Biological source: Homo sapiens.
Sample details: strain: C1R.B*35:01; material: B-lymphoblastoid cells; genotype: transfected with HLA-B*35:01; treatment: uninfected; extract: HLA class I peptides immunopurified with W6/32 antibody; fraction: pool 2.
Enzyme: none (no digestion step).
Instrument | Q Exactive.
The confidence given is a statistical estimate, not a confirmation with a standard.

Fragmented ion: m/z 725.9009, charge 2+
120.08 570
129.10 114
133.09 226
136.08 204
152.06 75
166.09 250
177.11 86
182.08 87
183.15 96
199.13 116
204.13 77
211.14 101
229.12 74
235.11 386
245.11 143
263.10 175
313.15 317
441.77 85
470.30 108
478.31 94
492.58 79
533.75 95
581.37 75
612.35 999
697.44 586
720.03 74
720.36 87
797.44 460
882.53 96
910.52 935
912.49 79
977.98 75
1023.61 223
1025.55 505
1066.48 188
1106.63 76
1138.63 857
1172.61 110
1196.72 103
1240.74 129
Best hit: LPIKESEIIDFF
Posterior probability: 99%
Competing matches: none
Chemical formula: C70H107N13O20; Calculated mass: 1449.7755 Da; Explained intensity: 37%; Cleavages seen: 7 of 11; Protein match: Small ribosomal subunit protein uS5 (RPS2, P15880); Measured neutral mass: 1449.787 Da; Order not shown by the fragments: L1-P2, I3-E5, S6-E7
Peaks accounted for:
| m/z | ion |
|---|---|
| 166.09 | y1+ |
| 183.15 | a2+ |
| 211.14 | b2+ |
| 313.15 | y2+ |
| 581.37 | b5+ |
| 797.44 | b7+ |
| 882.53 | a8+ |
| 910.52 | b8+ |
| 1023.61 | b9+ |
| 1138.63 | b10+ |